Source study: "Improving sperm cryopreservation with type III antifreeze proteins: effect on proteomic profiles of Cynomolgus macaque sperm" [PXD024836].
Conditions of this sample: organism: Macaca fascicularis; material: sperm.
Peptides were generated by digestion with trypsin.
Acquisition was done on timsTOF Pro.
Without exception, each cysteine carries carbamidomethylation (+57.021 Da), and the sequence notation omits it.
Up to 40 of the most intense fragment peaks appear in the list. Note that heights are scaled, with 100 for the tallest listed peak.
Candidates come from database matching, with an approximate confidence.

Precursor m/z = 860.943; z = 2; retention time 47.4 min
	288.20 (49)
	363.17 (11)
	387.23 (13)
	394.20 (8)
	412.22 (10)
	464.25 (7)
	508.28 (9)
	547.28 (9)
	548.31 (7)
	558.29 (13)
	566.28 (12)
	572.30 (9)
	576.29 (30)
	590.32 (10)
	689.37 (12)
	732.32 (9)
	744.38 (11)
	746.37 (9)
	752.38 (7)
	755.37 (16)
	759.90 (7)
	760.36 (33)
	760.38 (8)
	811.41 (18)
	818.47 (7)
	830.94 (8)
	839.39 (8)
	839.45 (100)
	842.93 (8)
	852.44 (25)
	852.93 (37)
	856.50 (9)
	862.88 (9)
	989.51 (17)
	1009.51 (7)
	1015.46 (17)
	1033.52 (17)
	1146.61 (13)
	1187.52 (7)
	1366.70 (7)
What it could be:
1. VLTDFIK(+43.01)TGHYDLR (30%)
Fragment ions: y2+ 288.20; y4+ 566.28; y6+ 760.38; y13++ 811.41; b5+ 576.29; b6+ 689.37; y8-NH3+ 1015.46; y12-NH3++ 746.37; b5-H2O+ 558.29; precursor-NH3++ 852.44; precursor-NH3++ 13C 852.93